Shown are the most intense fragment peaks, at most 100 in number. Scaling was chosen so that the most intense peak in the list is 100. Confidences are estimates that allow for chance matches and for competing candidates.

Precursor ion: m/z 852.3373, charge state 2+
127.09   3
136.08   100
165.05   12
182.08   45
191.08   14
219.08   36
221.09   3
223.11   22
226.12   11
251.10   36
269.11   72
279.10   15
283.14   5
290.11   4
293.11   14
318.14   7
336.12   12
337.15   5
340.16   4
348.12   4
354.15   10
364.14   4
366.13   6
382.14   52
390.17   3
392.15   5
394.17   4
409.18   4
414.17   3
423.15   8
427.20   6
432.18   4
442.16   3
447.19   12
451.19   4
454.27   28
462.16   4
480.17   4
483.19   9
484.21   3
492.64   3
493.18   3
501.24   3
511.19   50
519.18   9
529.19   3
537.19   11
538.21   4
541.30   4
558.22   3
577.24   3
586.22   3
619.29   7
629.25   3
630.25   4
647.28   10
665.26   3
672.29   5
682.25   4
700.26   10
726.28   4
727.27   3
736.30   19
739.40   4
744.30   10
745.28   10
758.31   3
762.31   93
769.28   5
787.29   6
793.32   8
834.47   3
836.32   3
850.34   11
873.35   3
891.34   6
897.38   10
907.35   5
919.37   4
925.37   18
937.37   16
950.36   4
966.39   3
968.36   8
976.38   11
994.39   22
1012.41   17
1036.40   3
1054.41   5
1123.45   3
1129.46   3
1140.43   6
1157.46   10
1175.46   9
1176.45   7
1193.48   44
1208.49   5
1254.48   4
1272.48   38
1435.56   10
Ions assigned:
* 136.08 = immonium Y
* 182.08 = y_1
* 191.08 = a_2
* 219.08 = b_2
* 221.09 = internal GY
* 226.12 = internal PQ
* 251.10 = y_2-H2O
* 269.11 = y_2
* 279.10 = internal YD
* 283.14 = internal PQG
* 293.11 = internal YE
* 318.14 = b_3-CH4SO
* 336.12 = internal GYD
* 340.16 = internal PQGG
* 348.12 = internal DYS-H2O
* 354.15 = a_3
* 366.13 = internal DYS
* 382.14 = b_3
* 390.17 = internal YEP
* 414.17 = y_3-H2O
* 423.15 = internal SGYD
* 427.20 = internal PQGGS
* 432.18 = y_3
* 442.16 = internal YDY
* 447.19 = b_4-CH4SO
* 483.19 = a_4
* 484.21 = internal PQGGSG
* 493.18 = b_4-H2O
* 511.19 = b_4
* 529.19 = y_4-H2O
* 736.30 = b_6
* 793.32 = b_7
* 836.32 = y_7-H2O
* 850.34 = b_8
* 919.37 = b_9-H2O
* 937.37 = b_9
* 950.36 = y_9-H2O
* 968.36 = y_9
* 976.38 = b_10-H2O
* 994.39 = b_10
* 1129.46 = a_11
* 1140.43 = b_11-NH3
* 1157.46 = b_11
* 1175.46 = y_11-H2O
* 1176.45 = y_11-NH3
* 1193.48 = y_11
* 1208.49 = b_12-CH4SO
* 1254.48 = b_12-H2O
* 1272.48 = b_12
* 1435.56 = b_13
Call: M(ox)AYEPQGGSGYDYSY, confident, 99%
Calculated mass: 1702.6457 Da
Bonds covered: 12 of 14
Taxon: Homo sapiens
Residues the ladder does not order: M1-A2, P5-Q6

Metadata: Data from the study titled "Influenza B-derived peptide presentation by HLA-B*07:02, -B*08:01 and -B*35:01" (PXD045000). The sample was obtained from Homo sapiens. Recorded for this sample: strain: C1R.B*35:01; material: B-lymphoblastoid cells; genotype: transfected with HLA-B*35:01; treatment: uninfected; extract: HLA class I peptides immunopurified with W6/32 antibody; fraction: pool 5. Prep note: protease digestion skipped. Spectrometer: Q Exactive.